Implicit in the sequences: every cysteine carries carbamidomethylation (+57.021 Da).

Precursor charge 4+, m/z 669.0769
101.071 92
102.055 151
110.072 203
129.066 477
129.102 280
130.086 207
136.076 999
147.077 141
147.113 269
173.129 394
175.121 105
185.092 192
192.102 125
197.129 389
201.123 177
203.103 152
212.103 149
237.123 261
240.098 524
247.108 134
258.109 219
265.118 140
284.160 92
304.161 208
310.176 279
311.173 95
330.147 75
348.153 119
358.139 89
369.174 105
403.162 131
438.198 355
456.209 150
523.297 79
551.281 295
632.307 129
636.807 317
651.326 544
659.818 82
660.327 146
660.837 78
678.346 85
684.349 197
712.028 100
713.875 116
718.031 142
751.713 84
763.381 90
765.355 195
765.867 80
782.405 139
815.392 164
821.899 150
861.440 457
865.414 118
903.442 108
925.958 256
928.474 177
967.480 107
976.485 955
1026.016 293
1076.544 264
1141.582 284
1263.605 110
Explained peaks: 147.113 (y1 +K) | 310.176 (y2 +Y) | 713.875 (y11++) | 782.405 (y12++ +H) | 861.440 (y14++ +GT) | 925.958 (y15++ +E) | 976.485 (y16++ +T) | 651.326 (y16+++) | 1026.016 (y17++ +V) | 684.349 (y17+++) | 1076.544 (y18++ +T) | 718.031 (y18+++) | 751.713 (y19+++ +T) | 258.109 (b2 +EQ) | 129.102 (y1-H2O) | 130.086 (y1-NH3) | 147.077 (y2-NH3++) | 967.480 (y16-H2O++) | 240.098 (b2-H2O) | 403.162 (b3-H2O) | 102.055 (a1) | 173.129 (int. TV-CO) | 185.092 (int. TT-H2O) | 201.123 (int. TV) | 203.103 (int. TT) | 237.123 (int. YT-CO) | 247.108 (int. YT-H2O) | 265.118 (int. YT) | 101.071 (immonium Q) | 110.072 (immonium H) | 136.076 (immonium Y)
Leading candidate: EQYTTVTEGTHIERPENQHIYK (99%)
PTMs: none | Chemical formula: C116H177N33O40 | Calculated mass: 2672.2831 Da | Precursor error: -1.7 ppm | Share of listed intensity explained: 61% | Protein match: Gamma-sarcoglycan (Sgcg, P82348) | Taxon: Mus musculus

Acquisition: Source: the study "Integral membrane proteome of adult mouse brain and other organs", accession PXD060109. Sample origin: Mus musculus. Experimental condition: genotype: wild type; material: skeletal muscle; extract: integral membrane fraction (carbonate-extracted); time: adult. The peptides result from digestion with trypsin.